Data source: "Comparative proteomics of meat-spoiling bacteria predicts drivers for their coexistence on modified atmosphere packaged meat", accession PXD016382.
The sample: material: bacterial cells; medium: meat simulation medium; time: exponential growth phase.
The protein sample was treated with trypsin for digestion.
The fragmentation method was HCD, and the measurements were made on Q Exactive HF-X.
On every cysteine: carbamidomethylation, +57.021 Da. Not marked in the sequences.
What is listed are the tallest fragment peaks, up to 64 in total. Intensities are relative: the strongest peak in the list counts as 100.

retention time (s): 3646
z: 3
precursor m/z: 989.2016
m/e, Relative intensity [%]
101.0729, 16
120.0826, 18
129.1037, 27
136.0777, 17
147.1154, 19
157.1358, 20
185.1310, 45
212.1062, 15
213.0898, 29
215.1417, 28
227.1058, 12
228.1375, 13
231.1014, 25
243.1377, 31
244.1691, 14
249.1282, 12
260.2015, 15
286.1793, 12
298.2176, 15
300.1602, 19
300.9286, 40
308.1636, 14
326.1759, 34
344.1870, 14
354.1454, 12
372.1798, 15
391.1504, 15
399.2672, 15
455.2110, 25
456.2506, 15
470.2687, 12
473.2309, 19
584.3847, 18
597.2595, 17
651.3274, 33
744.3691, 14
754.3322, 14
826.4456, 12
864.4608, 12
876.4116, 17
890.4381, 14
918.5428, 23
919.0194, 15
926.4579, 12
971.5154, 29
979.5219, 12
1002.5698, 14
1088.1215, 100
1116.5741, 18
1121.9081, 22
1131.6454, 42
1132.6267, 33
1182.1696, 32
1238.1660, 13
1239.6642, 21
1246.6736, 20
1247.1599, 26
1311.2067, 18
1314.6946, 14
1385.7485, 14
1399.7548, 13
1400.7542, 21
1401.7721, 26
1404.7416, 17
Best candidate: ETLEETSPEISADVIDHGIVLTGGGALLK via the M+1 peak 0.60; something else 0.40
Measured neutral mass: 2964.583 Da (M+1 peak)
Assigned peaks: 1088.1215 y22^2+, 1131.6454 y23^2+, 326.1759 b3-H2O, 1182.1696 y24^2+, 213.0898 b2-H2O, 129.1037 y1-H2O, 231.1014 b2, 147.1154 y1, 473.2309 b4, 1311.2067 y26^2+, 298.2176 int. ALL, 260.2015 y2, 372.1798 int. LEE, 344.1870 b3, 1238.1660 y25-NH3^2+